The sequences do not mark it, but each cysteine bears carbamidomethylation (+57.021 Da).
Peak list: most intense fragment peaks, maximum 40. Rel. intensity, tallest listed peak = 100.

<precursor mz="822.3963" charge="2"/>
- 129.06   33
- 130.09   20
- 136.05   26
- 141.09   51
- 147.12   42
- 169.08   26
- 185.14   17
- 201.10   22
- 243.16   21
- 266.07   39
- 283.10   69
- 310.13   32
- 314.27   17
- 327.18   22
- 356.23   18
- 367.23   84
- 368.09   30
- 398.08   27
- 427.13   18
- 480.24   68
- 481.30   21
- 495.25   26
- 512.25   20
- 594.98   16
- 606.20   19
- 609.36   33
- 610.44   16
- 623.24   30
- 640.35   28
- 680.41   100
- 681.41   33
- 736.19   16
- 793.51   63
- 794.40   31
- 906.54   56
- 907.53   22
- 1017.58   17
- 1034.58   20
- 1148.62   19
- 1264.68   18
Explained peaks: [(680.41, "y6+"), (367.23, "y3+"), (283.10, "b3-H3PO4+"), (480.24, "y4+"), (793.51, "y7+"), (906.54, "y8+"), (147.12, "y1+"), (609.36, "y5+"), (129.06, "y1-H2O+"), (681.41, "y6+ iso1"), (310.13, "y2+"), (794.40, "y7+ iso1"), (368.09, "y3+ iso1"), (640.35, "b6-H3PO4+"), (398.08, "b4-H3PO4+"), (169.08, "b2-H3PO4+"), (136.05, "immonium Y"), (907.53, "y8+ iso1"), (481.30, "y4+ iso1"), (512.25, "b5-H3PO4+"), (1034.58, "y9+"), (1148.62, "y10+"), (1017.58, "y9-NH3+"), (610.44, "y5+ iso1")]
Peptide: S[Phospho]VNDNQLLAEIGYK, 0.99
Precursor mass error: +10.7 ppm | Matched intensity: 71% | Backbone bonds with an ion: 10 of 13 | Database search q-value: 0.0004 | Protein match: GABA-specific permease (UGA4, P32837) | Location: 54-67 | Protein's organism: Saccharomyces cerevisiae | Measured neutral mass: 1642.778 Da | Order not fixed by the main ion series: S1-D4

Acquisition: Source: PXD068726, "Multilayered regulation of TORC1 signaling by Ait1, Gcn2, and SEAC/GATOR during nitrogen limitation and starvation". The sample comes from Saccharomyces cerevisiae. The study examines how the TORC1 regulators Ait1, Gcn2 and SEAC/GATOR tune TORC1 signalling in budding yeast as cells shift from glutamine to proline medium and then to complete nitrogen starvation. Phosphoproteomics, with total protein measured from the enrichment flow-through, is compared across mutant strains and nitrogen conditions. The proteins had been digested by trypsin. The experiment used Orbitrap Fusion Lumos as its mass spectrometer. Fragment masses are of low resolution, good to about 0.5 m/z.